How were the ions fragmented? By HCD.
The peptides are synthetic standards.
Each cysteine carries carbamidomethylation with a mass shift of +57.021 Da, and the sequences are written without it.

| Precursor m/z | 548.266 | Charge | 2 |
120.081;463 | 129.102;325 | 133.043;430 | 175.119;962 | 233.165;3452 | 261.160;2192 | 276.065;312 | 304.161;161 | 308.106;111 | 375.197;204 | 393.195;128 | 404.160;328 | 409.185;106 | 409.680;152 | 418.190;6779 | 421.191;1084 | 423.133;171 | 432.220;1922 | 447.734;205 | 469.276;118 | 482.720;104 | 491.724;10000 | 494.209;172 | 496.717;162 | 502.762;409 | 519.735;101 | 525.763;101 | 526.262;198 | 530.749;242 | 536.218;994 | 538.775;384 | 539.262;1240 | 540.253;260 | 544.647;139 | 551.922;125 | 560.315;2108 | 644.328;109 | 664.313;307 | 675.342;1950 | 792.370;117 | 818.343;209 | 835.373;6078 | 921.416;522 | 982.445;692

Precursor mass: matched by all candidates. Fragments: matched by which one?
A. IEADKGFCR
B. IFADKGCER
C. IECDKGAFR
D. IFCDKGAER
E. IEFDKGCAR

D, namely IFCDKGAER.

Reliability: 99%
Assignments: 120.08 -> F immonium, 133.04 -> C(cam) immonium, 175.12 -> y1, 233.17 -> a2, 261.16 -> b2, 276.07 -> int(CD), 304.16 -> y2, 308.11 -> int(FC), 375.20 -> y3, 393.20 -> a3, 404.16 -> int(CDK), 409.19 -> y7-H2O²⁺, 409.68 -> y7-NH3²⁺, 418.19 -> y7²⁺, 421.19 -> b3, 423.13 -> int(FCD), 432.22 -> y4, 482.72 -> y8-H2O²⁺, 491.72 -> y8²⁺, 536.22 -> b4, 539.26 -> precursor-H2O²⁺, 560.32 -> y5, 664.31 -> b5, 675.34 -> y6, 792.37 -> b7, 818.34 -> y7-NH3, 835.37 -> y7, 921.42 -> b8, 982.45 -> y8